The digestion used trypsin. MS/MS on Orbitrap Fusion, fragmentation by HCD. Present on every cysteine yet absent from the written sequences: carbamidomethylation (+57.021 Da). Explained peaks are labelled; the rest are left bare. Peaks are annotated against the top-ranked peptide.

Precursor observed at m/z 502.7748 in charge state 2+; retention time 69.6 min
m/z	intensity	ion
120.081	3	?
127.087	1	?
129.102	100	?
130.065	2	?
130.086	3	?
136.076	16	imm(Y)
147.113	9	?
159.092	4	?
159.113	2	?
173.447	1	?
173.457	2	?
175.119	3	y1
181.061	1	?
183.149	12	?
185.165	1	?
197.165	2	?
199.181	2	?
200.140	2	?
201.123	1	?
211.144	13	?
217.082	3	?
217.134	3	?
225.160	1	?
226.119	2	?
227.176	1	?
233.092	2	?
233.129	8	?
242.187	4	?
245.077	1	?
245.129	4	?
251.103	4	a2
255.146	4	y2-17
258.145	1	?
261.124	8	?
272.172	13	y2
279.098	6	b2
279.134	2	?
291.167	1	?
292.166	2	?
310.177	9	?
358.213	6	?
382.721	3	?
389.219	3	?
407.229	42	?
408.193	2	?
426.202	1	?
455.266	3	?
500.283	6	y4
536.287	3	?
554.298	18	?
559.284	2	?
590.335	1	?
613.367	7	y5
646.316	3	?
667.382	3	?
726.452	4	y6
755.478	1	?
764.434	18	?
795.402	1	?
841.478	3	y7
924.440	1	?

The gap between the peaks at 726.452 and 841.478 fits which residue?
The gap amounts to 115.026; the matching residue is aspartate (D) at residue mass 115.027.

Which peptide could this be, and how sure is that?
YDIIVEPR (99%)

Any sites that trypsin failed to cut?
Zero missed sites.

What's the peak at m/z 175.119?
The ion y1 gives the peak at m/z 175.119; it corresponds to the last residue (R), charge 1+.